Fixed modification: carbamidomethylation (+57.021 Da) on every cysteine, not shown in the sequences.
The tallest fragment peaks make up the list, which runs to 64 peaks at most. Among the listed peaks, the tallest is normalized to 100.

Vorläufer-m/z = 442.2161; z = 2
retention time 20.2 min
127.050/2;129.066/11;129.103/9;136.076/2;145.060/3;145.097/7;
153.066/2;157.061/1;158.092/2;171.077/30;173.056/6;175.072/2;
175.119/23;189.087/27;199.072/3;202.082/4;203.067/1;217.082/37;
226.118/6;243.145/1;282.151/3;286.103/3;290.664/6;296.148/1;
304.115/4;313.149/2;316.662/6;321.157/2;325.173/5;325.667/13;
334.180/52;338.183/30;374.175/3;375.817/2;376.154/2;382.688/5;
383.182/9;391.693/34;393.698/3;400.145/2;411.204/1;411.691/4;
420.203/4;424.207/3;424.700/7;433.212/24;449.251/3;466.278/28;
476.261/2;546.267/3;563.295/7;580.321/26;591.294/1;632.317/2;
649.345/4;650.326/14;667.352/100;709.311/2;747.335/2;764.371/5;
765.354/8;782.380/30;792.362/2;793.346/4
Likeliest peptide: TDSNKYR
Conf.: 0.99
Modifications: none
Protein match: Interferon-related developmental regulator 2 (IFRD2, Q12894)
Location: 315-321
Residues whose order the peaks leave open: none
Matched peaks: 667.35 = y5; 334.18 = y5++; 217.08 = b2; 391.69 = y6++; 338.18 = y2; 782.38 = y6; 466.28 = y3; 189.09 = a2; 580.32 = y4; 433.21 = precursor-H2O++; 175.12 = y1; 650.33 = y5-NH3; 325.67 = y5-NH3++; 383.18 = y6-NH3++; 765.35 = y6-NH3; 563.30 = y4-NH3; 290.66 = y4++; 382.69 = y6-H2O++; 764.37 = y6-H2O; 325.17 = y5-H2O++; 649.35 = y5-H2O; 202.08 = internal SN; 304.12 = b3; 286.10 = b3-H2O; 449.25 = y3-NH3; 282.15 = y4-NH3++; 199.07 = b2-H2O; 158.09 = y1-NH3; 400.15 = b4-H2O; 175.07 = internal DS-CO; 321.16 = y2-NH3; 709.31 = b6; 136.08 = imm Y; 243.15 = internal NK; 203.07 = internal DS

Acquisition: Species of origin: Homo sapiens. Ion dissociation was performed by HCD.